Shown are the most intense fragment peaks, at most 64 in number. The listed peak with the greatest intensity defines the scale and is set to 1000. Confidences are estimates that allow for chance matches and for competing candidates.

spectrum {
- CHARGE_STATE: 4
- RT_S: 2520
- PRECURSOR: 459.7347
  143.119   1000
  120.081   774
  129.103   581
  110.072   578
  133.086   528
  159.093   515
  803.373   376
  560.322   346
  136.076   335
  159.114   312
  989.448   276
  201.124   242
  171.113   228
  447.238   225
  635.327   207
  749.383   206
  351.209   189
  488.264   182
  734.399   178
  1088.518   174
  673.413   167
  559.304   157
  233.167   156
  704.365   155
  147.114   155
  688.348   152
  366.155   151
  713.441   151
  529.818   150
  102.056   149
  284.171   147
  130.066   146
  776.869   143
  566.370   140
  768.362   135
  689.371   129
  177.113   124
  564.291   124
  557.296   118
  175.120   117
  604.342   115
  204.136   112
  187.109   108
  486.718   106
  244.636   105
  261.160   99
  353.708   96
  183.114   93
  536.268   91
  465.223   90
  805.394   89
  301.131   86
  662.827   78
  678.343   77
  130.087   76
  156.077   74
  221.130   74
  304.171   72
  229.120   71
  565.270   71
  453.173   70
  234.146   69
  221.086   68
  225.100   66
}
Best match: IGINNHVVWDEAHFGK
Match probability: 99%
Modified residues: none
Formula: C84H122N24O23
Precursor error: -1.0 ppm
Intensity explained: 54%
Bond coverage: 12 of 15
Source protein: Dolichyl-phosphate-mannose--protein mannosyltransferase 2 (PMT2, P31382)
Protein positions: 83-98
Ions assigned: imm. E at 102.056; imm. H at 110.072; imm. F at 120.081; y1-H2O at 129.103; y1-NH3 at 130.087; a2 at 143.119; y1 at 147.114; imm. W at 159.093; b2 at 171.113; y2-NH3 at 187.109; y2 at 204.136; y4++ at 244.636; y3 at 351.209; internal-NNH at 366.155; internal-DEAH at 453.173; internal-NNHV at 465.223; y8-NH3++ at 486.718; y4 at 488.264; y5 at 559.304; y11++ at 662.827; y6 at 688.348; y13-NH3++ at 768.362; y13++ at 776.869; y7 at 803.373; y8 at 989.448; y9 at 1088.518
Probable co-eluting peptide: AKLDEFLIYHK, 3+, precursor 459.59. Ions: y2 at 284.171; y3 at 447.238; b5 at 557.296; y4 at 560.322; b6 at 704.365

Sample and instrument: Organism: Saccharomyces cerevisiae. The sample: material: mitochondria; method: Orbitrap Exploris 480, DDA positive mode. The peptides result from digestion with trypsin.